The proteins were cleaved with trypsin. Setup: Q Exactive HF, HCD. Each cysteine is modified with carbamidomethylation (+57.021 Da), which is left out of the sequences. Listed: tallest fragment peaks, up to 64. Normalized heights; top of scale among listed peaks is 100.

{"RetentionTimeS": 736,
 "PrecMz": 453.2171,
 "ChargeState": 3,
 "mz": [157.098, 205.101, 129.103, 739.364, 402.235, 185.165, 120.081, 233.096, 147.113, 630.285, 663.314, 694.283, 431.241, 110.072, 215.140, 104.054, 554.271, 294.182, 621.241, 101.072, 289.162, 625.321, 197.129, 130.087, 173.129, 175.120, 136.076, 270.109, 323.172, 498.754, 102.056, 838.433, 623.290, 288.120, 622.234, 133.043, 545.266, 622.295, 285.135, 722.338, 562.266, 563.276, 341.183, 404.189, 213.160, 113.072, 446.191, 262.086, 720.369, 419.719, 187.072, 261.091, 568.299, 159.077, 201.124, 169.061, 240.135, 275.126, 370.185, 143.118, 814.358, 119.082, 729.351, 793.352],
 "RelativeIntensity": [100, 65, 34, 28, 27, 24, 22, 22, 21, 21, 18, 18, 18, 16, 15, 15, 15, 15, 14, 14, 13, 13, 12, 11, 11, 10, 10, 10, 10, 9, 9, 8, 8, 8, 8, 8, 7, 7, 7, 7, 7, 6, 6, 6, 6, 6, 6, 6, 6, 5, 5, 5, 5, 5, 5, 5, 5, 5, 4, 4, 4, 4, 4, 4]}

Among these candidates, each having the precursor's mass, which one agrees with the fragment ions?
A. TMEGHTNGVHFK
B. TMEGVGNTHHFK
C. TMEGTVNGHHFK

Answer: C, TMEGTVNGHHFK. Matched b and y fragment ions: 6 for A, 7 for B and 12 for C.

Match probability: 99%
Marked peaks:
102.06: imm(E)
104.05: imm(M)
110.07: imm(H)
120.08: imm(F)
129.10: y1-H2O+
130.09: y1-NH3+
147.11: y1+
205.10: a2+
233.10: b2+
270.11: internal-EGT-H2O
288.12: internal-EGT
294.18: y2+
370.19: y6++
419.72: y7++
431.24: y3+
446.19: internal-NGHH
498.75: y9++
554.27: y10-H2O++
563.28: y10++
568.30: y4+
625.32: y5+
722.34: y6-NH3+
739.36: y6+
838.43: y7+